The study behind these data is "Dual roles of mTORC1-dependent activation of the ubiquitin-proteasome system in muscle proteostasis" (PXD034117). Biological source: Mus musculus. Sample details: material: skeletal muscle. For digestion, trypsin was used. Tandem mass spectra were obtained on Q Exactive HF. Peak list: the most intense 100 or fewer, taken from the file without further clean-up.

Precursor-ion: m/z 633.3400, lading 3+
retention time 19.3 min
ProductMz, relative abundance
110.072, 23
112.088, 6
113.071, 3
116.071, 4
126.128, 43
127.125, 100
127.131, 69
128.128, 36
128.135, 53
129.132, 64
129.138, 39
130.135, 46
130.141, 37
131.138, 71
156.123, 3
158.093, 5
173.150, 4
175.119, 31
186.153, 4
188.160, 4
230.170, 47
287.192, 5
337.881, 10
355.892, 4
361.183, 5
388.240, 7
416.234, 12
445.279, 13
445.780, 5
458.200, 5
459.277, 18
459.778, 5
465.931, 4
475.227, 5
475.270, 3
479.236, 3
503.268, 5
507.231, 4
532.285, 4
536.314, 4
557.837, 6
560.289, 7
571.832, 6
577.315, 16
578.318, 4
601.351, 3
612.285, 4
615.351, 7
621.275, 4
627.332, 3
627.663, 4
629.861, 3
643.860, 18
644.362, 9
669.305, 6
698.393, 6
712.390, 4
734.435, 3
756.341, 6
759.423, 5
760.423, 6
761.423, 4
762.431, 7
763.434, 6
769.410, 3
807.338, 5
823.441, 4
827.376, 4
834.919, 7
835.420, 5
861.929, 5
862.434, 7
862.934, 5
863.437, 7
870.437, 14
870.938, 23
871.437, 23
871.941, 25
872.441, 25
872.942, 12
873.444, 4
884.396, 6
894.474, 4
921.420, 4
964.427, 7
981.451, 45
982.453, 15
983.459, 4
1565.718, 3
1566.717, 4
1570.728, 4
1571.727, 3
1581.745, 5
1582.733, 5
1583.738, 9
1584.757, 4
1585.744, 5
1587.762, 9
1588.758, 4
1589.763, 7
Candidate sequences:
- (tmt)-GESGK(tmt)PGASGHNGER 90%
Mods: a TMT 6/10/11-plex tag on the N-terminus and a TMT 6/10/11-plex tag on K5 | Formula: C72[13C]8H130N24[15N]2O27 | Precursor error: +9.2 ppm | Intensity explained: 71% | Cleavages seen: 13 of 14 | From protein: Collagen alpha-1(III) chain (Col3a1, P08121) | Species: Mus musculus | Neutral mass: 1896.998 Da | Order not fixed by the main ion series: G13-E14
Annotation: imm H 110.072, imm R-NH3 112.088, tag reporter 126.128, tag reporter 127.125, tag reporter 127.131, tag reporter 128.128, tag reporter 128.135, tag reporter 129.132, tag reporter 129.138, tag reporter 130.135, tag reporter 130.141, tag reporter 131.138, y1-NH3 158.093, y1 175.119, cleaved tag 230.170, b1 287.192, y3 361.183, a2 388.240, b2 416.234, y4-NH3 458.200, b5²⁺ 459.277, b5²⁺ M+1 459.778, y4 475.227, a3 475.270, b3 503.268, internal PGASGH 507.231, b7²⁺ 536.314, b4 560.289, b8²⁺ 571.832, y5 612.285, b9²⁺ 615.351, parent-H2O³⁺ 627.332, parent-NH3³⁺ 627.663, b10²⁺ 643.860, b10²⁺ M+1 644.362, y6 669.305, b11²⁺ 712.390, y7 756.341, b12²⁺ 769.410, y8 827.376, y9 884.396, y10-NH3 964.427, y10 981.451, y10 M+1 982.453, y10 M+2 983.459